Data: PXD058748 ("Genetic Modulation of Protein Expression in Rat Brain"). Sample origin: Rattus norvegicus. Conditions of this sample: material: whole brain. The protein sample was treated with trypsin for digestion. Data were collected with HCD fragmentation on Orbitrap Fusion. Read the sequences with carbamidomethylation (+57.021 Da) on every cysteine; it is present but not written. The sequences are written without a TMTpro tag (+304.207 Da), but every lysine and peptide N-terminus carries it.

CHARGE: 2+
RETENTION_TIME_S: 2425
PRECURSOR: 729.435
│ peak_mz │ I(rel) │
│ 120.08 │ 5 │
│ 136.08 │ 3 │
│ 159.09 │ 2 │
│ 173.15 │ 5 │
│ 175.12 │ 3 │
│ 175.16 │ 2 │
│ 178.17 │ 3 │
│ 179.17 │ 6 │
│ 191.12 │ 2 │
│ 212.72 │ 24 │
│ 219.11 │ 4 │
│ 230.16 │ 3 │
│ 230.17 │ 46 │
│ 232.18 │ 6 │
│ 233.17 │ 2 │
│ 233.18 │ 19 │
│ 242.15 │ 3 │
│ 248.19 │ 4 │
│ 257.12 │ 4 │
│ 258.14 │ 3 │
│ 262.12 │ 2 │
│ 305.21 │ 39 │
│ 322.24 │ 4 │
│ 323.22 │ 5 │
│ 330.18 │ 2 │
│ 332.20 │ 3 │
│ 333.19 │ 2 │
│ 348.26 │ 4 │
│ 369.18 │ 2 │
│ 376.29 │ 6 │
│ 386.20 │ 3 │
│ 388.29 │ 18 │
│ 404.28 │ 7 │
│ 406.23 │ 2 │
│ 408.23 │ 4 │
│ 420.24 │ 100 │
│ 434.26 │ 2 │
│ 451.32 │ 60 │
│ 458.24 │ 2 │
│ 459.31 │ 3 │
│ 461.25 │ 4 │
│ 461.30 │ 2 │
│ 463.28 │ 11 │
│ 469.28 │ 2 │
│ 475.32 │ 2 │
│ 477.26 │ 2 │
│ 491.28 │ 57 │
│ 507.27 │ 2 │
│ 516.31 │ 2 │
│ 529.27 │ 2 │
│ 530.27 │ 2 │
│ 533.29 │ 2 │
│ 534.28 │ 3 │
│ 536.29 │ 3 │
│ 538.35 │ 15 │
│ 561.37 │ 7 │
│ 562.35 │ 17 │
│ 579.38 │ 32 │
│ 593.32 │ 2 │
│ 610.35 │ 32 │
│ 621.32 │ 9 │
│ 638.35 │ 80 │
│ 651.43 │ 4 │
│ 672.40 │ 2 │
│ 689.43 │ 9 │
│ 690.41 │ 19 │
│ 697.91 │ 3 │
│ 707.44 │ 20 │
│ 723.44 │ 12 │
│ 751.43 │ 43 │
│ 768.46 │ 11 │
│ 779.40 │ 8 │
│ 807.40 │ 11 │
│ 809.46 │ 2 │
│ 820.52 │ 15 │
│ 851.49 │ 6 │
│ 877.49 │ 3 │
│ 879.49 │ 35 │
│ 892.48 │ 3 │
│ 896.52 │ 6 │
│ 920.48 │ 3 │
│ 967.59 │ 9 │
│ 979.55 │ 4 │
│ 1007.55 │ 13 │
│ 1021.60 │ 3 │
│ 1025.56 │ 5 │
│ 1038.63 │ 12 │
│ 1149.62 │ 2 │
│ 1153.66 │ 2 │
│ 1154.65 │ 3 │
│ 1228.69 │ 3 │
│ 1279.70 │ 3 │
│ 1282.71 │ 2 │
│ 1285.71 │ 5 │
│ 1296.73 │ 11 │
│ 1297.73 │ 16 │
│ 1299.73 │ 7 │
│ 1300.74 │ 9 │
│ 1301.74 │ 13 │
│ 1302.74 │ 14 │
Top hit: DAFLQQK, 99%
Calculated monoisotopic mass: 1456.8535 Da; Share of listed intensity explained: 62%; Backbone bonds with an ion: 6 of 6; Protein: WASH complex subunit 4 (Washc4, A0ABK0LHS6); Position in protein: 388-394; Protein's organism: Rattus norvegicus; Observed mass: 1456.855 Da; Order not shown by the fragments: none
Ions assigned: y1 451.32; y2 579.38; y3 707.44; y4 820.52; y5 967.59; y6 1038.63; b1 420.24; b2 491.28; b3 638.35; b4 751.43; b5 879.49; b6 1007.55; y2-H2O 561.37; y2-NH3 562.35; y3-H2O 689.43; y3-NH3 690.41; y6-NH3 1021.60; a2 463.28; a3 610.35; a4 723.44; a5 851.49; a6 979.55; internal-AF-CO 191.12; internal-AF 219.11; internal-LQ 242.15; internal-QQ 257.12; internal-AFL 332.20; F immonium 120.08; tag ion 305.21